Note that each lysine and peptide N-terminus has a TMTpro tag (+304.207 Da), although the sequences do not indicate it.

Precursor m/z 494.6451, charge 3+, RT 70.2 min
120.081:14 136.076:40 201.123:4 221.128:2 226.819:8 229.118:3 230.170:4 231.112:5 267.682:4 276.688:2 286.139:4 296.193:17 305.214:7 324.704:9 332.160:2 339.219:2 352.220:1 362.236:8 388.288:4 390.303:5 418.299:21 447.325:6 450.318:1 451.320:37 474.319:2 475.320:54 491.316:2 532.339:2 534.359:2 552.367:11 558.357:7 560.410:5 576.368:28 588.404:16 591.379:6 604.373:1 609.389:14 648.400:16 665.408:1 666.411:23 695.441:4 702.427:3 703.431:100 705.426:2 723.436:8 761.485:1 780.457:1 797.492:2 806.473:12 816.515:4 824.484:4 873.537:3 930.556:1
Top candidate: IGIDLGGTK 0.50 / IGLDLGGTK 0.50
I/L variants: identical fragment masses.
Precursor neutral mass: 1480.913 Da
Matched peaks, taking the likeliest candidate: {"y(1)": 451.32, "y(2)": 552.37, "y(2)^2+": 276.69, "y(3)": 609.39, "y(4)": 666.41, "b(1)": 418.30, "b(2)": 475.32, "b(3)": 588.40, "b(4)": 703.43, "b(5)": 816.52, "b(6)": 873.54, "b(7)": 930.56, "y(2)-H2O": 534.36, "y(2)-H2O^2+": 267.68, "y(3)-H2O": 591.38, "y(3)-H2O^2+": 296.19, "y(4)-H2O": 648.40, "y(4)-H2O^2+": 324.70, "y(5)-H2O": 761.49, "a(1)": 390.30, "a(2)": 447.33, "a(3)": 560.41, "ID-CO internal": 201.12, "ID internal": 229.12, "GID internal": 286.14, "whole tag": 305.21}

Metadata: Protease: trypsin. The experiment used Orbitrap Fusion Lumos as its mass spectrometer.